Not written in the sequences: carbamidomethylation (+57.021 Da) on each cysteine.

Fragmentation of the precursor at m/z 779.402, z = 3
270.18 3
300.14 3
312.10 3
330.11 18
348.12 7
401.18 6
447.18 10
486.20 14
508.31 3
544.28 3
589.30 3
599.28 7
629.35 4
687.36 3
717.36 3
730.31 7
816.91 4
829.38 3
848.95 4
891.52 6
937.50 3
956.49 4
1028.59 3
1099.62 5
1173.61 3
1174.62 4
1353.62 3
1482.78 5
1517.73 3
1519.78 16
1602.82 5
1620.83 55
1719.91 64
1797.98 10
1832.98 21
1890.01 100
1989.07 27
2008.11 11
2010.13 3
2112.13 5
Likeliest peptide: ESMVGLVTFDSAAHIQNYLIK
Assignment confidence: very strong, 99%
PTMs: none; Elemental formula: C105H166N26O32S; Theoretical neutral mass: 2335.1882 Da; Backbone bonds with an ion: 10 of 20; Measured neutral mass: 2335.184 Da
Peak identities: 891.52 is y7, 1028.59 is y8, 1099.62 is y9, 629.35 is y11++, 1519.78 is y13, 1620.83 is y14, 1719.91 is y15, 1832.98 is y16, 1890.01 is y17, 1989.07 is y18, 348.12 is b3, 447.18 is b4, 1602.82 is y14-H2O, 330.11 is b3-H2O, 486.20 is b5-H2O, 599.28 is b6-H2O, 270.18 is internal VGL

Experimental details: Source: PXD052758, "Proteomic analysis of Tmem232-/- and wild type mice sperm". Source organism: Mus musculus. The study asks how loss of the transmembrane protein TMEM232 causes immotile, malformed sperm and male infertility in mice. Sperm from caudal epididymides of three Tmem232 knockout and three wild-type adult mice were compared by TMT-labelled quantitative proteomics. Sample details: material: sperm from caudal epididymis; time: 8 weeks old; multiplexed genotypes: Tmem232 knockout and wild type. The proteins had been digested by trypsin. The data come from timsTOF Pro. Where isotope peaks gave a fragment's charge, it was converted to its singly charged m/z.